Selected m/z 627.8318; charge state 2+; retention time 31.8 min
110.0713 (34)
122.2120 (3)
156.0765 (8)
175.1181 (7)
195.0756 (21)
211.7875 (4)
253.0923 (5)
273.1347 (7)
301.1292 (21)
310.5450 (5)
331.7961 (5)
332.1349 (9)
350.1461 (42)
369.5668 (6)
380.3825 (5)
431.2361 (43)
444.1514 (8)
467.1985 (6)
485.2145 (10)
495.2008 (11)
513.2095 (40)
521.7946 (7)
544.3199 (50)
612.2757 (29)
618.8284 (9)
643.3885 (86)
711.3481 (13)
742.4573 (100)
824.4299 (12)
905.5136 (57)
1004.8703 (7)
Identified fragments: 175.1181 is y1 | 431.2361 is y4 | 544.3199 is y5 | 643.3885 is y6 | 742.4573 is y7 | 905.5136 is y8 | 521.7946 is y9^2 | 350.1461 is b3 | 513.2095 is b4 | 612.2757 is b5 | 711.3481 is b6 | 824.4299 is b7 | 195.0756 is b2-H2O | 332.1349 is b3-H2O | 495.2008 is b4-H2O | 485.2145 is a4 | 618.8284 is parent-H2O^2 | 253.0923 is internal DH | 273.1347 is internal HY-CO | 301.1292 is internal HY | 110.0713 is imm(H)
Candidates:
1) PDHYVVIGAQR (98%)
Elemental formula: C56H87N17O16 | Observed mass: 1253.649 Da

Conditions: Derived from Homo sapiens. Tandem mass spectra were obtained by HCD.